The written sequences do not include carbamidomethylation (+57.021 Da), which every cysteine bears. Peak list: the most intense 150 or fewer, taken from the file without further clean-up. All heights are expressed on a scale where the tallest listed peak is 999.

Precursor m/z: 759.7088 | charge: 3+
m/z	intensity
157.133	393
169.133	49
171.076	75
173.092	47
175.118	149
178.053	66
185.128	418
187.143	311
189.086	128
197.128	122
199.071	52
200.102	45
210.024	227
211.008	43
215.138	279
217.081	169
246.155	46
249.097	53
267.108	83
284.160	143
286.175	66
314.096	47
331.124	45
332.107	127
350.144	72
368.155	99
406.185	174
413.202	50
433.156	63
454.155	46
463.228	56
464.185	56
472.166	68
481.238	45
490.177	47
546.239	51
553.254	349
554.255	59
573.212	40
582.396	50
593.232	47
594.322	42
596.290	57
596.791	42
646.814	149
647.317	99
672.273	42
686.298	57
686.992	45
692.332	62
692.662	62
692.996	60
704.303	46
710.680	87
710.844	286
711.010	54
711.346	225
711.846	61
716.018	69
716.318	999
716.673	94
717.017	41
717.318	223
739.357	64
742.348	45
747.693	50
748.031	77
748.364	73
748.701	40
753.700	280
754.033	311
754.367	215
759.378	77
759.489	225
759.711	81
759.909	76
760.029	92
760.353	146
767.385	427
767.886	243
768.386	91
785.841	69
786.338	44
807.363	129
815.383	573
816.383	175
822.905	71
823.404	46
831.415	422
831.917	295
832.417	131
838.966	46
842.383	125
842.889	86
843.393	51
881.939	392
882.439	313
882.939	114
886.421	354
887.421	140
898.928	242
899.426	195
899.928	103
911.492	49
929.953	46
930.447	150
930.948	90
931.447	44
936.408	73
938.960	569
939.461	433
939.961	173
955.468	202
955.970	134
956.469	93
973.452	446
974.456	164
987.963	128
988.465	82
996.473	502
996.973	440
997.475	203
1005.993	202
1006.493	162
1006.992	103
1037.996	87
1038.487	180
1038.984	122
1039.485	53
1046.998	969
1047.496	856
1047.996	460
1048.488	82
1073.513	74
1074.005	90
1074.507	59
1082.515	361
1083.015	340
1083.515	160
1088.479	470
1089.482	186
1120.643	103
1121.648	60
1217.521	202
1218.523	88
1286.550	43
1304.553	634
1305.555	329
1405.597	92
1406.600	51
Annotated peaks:
ion	m/z
y1+	175.118
y4+	593.232
y6+	807.363
y7+	936.408
y9++	596.290
y10++	646.814
y11++	710.844
y12++	767.385
y13++	831.415
y14++	881.939
y15++	938.960
y16++	996.473
y17++	1046.998
y18++	1082.515
b2+	185.128
b3+	286.175
y13-NH3++	822.905
y15-H2O++	929.953
y15-NH3++	930.447
y16-NH3++	987.963
y17-H2O++	1037.996
y17-NH3++	1038.487
y18-H2O++	1073.513
a2+	157.133
prec-H2O+++	753.700
prec+++	759.711
internal AT	173.092
internal TL-CO	187.143
internal TD-CO	189.086
internal TL-H2O	197.128
internal TD-H2O	199.071
internal TL	215.138
internal TD	217.081
internal TDN	331.124
y9++ isotope	596.791
y10++ isotope	647.317
y11++ isotope	711.346
y11++ 2nd isotope	711.846
prec-H2O+++ isotope	754.033
prec-H2O+++ 2nd isotope	754.367
y12++ isotope	767.886
y12++ 2nd isotope	768.386
y13-NH3++ isotope	823.404
y13++ isotope	831.917
y13++ 2nd isotope	832.417
y14++ isotope	882.439
y14++ 2nd isotope	882.939
y15-NH3++ isotope	930.948
y15-NH3++ 2nd isotope	931.447
y15++ isotope	939.461
y15++ 2nd isotope	939.961
y16-NH3++ isotope	988.465
y16++ isotope	996.973
y16++ 2nd isotope	997.475
y17-NH3++ isotope	1038.984
y17-NH3++ 2nd isotope	1039.485
y17++ isotope	1047.496
y17++ 2nd isotope	1047.996
y17++ 3rd isotope	1048.488
y18-H2O++ isotope	1074.005
y18-H2O++ 2nd isotope	1074.507
y18++ isotope	1083.015
y18++ 2nd isotope	1083.515
Suggested sequence: LATDNTQLQTRVETLECER
Probability correct: 0.99
Competing matches: none in contention
Chemical formula: C92H157N29O36S; Error: -0.9 ppm; Backbone bonds with an ion: 14 of 18; Protein's organism: Mus musculus; Stretches of unproven order: R11-V12, T14-L15, E16-E18

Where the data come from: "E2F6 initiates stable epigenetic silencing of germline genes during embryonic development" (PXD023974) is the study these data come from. organism=Mus musculus. Sample conditions: strain: E14TG2a embryonic stem cells; material: nuclear extract; genotype: 3xHA-E2F6 expressing; treatment: anti-HA immunoprecipitation. The mass spectrometer used for acquisition was Q Exactive Plus.